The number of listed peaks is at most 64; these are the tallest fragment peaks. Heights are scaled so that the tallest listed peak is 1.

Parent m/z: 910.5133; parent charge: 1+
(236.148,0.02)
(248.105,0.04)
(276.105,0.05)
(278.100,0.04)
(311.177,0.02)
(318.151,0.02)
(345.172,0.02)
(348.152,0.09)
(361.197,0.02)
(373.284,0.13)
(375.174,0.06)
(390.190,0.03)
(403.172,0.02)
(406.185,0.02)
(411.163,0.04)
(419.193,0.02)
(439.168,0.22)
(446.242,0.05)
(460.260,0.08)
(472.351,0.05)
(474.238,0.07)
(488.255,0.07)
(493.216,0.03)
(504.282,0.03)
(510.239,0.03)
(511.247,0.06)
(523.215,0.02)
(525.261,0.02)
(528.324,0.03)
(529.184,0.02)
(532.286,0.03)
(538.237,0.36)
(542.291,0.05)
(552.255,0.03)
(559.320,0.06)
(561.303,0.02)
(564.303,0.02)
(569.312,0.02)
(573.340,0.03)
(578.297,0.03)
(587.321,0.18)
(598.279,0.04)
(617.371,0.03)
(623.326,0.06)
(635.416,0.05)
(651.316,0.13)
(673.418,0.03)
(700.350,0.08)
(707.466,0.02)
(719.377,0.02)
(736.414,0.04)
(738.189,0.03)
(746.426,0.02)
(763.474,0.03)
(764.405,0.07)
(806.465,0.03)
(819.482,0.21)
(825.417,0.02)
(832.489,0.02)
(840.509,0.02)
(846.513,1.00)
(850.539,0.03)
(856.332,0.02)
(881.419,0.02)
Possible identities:
1. M(+15.99)GAYVLLK (99%)
Molecular formula: C42H71N9O11S | Calculated mass: 909.4994 Da | Share of listed intensity explained: 60% | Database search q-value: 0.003 | Protein's organism: Homo sapiens | Residues the ladder does not order: G2-A3
What each peak is: 248.105 a3 | 276.105 b3 | 373.284 y3 | 375.174 b4-CH4SO | 439.168 b4 | 472.351 y4 | 474.238 b5-CH4SO | 510.239 a5 | 538.237 b5 | 587.321 b6-CH4SO | 623.326 a6 | 635.416 y5 | 651.316 b6 | 736.414 a7 | 763.474 y7 | 764.405 b7 | 846.513 parent-CH4SO

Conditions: Sample: Homo sapiens. Sample conditions: material: pancreatic islets; clinical group: non-diabetic donor; treatment: none (untreated); extract: HLA class I-bound peptides (W6/32 immunoprecipitation). Enzyme: none (no digestion step). Mass spectrometer: timsTOF SCP.